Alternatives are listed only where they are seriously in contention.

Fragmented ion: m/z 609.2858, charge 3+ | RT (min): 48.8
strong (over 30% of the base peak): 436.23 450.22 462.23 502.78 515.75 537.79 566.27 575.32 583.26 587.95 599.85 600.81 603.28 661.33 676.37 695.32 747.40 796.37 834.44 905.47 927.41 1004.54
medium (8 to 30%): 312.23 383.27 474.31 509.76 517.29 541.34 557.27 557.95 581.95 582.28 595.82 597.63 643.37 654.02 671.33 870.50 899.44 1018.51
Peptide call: FDRLETHMTPEM[+15.9949]FR - fairly high
Mods: oxidation on M12
Molecular formula: C79H120N22O24S2
Calculated monoisotopic mass: 1824.8287 Da
Bonds covered: 4 of 13
Source protein: ATP-dependent RNA helicase A (Dhx9, O70133)
Ions assigned: b7(2+) at 450.22, b8(2+) at 515.75, b9-H2O(2+) at 557.27, b9(2+) at 566.27, y9(2+) at 583.26, precursor-CH4SO(3+) at 587.95, precursor-H2O(3+) at 603.28, b5 at 661.33, y5 at 695.32, y6 at 796.37, b7 at 899.44, y7 at 927.41

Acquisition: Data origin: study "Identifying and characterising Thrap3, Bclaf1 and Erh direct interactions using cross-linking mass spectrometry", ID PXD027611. Organism(s): Mus musculus. Conditions of this sample: strain: mouse embryonic stem cells; material: nuclear extract; treatment: DSSO cross-linking; extract: anti-ARID1A immunoprecipitation, high-pH reversed-phase fractionated. Enzyme used for proteolysis: trypsin. Measured on Orbitrap Fusion Lumos (CID).